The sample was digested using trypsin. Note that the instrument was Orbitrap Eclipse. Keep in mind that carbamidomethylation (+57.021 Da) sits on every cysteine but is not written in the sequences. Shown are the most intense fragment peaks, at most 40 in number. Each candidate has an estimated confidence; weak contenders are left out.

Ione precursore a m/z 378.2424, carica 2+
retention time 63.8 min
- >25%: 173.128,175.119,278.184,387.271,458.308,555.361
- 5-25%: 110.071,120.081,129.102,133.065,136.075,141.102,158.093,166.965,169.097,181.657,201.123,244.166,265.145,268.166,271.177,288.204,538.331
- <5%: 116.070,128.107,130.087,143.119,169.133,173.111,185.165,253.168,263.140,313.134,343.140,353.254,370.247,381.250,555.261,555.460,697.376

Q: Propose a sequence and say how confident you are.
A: SLPAVLR
Est. probability: 99%

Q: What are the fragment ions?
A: [(141.10, "PA-CO internal"), (158.09, "y1-NH3"), (169.10, "PA internal"), (173.13, "a2"), (175.12, "y1"), (201.12, "b2"), (268.17, "PAV internal"), (271.18, "y2-NH3"), (278.18, "y5++"), (288.20, "y2"), (370.25, "y3-NH3"), (381.25, "LPAV internal"), (387.27, "y3"), (458.31, "y4"), (538.33, "y5-NH3"), (555.36, "y5")]